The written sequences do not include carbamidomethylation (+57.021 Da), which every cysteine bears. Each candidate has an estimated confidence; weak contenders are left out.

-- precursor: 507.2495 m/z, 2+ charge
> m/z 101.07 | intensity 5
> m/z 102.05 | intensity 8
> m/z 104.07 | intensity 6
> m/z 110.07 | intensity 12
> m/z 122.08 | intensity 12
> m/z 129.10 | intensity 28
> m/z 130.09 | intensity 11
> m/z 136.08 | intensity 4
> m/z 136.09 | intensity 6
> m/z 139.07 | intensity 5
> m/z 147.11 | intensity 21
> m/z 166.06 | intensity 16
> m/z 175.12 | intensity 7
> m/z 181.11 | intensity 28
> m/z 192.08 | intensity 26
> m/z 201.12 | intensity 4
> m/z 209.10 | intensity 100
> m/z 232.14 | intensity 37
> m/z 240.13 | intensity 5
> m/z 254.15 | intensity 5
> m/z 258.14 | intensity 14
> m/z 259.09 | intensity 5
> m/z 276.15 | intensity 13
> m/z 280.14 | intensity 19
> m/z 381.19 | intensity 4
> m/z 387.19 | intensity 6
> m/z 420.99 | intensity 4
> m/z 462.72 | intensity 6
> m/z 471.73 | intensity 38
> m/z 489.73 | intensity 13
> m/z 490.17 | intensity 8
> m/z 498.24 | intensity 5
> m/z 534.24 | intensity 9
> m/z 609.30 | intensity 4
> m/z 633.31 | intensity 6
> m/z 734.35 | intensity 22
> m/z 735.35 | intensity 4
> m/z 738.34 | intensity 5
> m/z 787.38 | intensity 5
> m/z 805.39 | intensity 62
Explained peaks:
147.11  y1 +K
276.15  y2 +E
534.24  y4 +EE
633.31  y5 +V
734.35  y6 +T
805.39  y7 +A
471.73  y8(2+) +H
209.10  b2 +AH
280.14  b3 +A
381.19  b4 +T
609.30  b6 +VE
738.34  b7 +E
129.10  y1-H2O
130.09  y1-NH3
258.14  y2-H2O
387.19  y3-H2O
787.38  y7-H2O
462.72  y8-H2O(2+)
181.11  a2
201.12  internal-TV
259.09  internal-EE
102.05  imm E
110.07  imm H
Best match: AHATVEEEK
Match confidence: very high, 99%
Modifications: none; Precursor mass error: +1.9 ppm; Cleavages seen: 8 of 8; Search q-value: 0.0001; Stretches of unproven order: none

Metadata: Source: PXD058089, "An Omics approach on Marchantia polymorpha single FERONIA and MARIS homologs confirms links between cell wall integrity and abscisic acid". The sample analysed here came from Marchantia polymorpha. The sample: run type: fraction series; material: thallus with rhizoids; pooled conditions: Tak-1, Tak-2, Mpfer-1, Mpmri-1; extract: strong cation exchange fractionation; fraction: SCX fraction 6. Protease: trypsin. MS instrument: Q Exactive Plus | fragmentation: HCD.